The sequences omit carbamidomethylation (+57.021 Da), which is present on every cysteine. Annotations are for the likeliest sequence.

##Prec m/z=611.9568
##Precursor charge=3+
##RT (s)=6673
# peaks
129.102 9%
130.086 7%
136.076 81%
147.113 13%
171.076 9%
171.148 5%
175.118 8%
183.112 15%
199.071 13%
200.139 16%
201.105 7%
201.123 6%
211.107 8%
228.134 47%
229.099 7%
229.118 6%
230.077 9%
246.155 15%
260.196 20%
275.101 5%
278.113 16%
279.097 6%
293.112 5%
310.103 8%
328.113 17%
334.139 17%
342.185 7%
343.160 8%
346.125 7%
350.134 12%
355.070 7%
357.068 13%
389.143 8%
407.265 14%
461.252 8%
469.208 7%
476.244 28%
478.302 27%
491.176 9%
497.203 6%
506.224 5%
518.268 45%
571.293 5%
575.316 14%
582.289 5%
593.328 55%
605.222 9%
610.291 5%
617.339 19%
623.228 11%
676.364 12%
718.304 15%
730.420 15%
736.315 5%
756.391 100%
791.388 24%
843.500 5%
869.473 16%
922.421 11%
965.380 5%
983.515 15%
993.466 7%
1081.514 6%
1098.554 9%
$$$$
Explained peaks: y1+ = 147.113, y2+ = 260.196, y3+ = 407.265, y4+ = 478.302, y5+ = 593.328, y6+ = 756.391, y7+ = 869.473, y8+ = 983.515, y9+ = 1098.554, b3+ = 346.125, b5+ = 623.228, b6+ = 736.315, b8+ = 965.380, y1-H2O+ = 129.102, y1-NH3+ = 130.086, y5-H2O+ = 575.316, y9-NH3+ = 1081.514, b2-H2O+ = 199.071, b3-H2O+ = 328.113, b4-H2O+ = 491.176, b5-H2O+ = 605.222, b6-H2O+ = 718.304, int. LD-CO = 201.123, int. LD = 229.118, int. DN = 230.077, int. EY-H2O = 275.101, int. YN = 278.113, int. YD = 279.097, int. EY = 293.112, int. DAF = 334.139, int. NLD = 343.160, int. YDA = 350.134, int. YDAF = 497.203, int. YNLD = 506.224, imm Y = 136.076
Top hit: ESEYNLDNLYDAFLK
Probability correct: 99%
PTMs: none
Calculated monoisotopic mass: 1832.8469 Da
Intensity explained: 61%
Bonds covered: 11 of 14
Measured neutral mass: 1832.849 Da
Residues whose order the peaks leave open: E1-E3, Y4-N5
Probable co-eluting peptide: LNIPMLSAAMDTVTEAR (3+), giving y1+ = 175.118, b2+ = 228.134, y2+ = 246.155, y4+ = 476.244, y6+ = 676.364, y7+ = 791.388, y9+ = 993.466

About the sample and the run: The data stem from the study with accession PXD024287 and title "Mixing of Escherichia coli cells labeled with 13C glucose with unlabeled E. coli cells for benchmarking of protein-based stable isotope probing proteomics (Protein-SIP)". Sample origin: Escherichia coli. Conditions of this sample: strain: K-12; material: cell pellet; medium: M9 minimal medium with glucose. The peptides result from digestion with trypsin. The fragmentation method was HCD, and the measurements were made on Q Exactive Plus.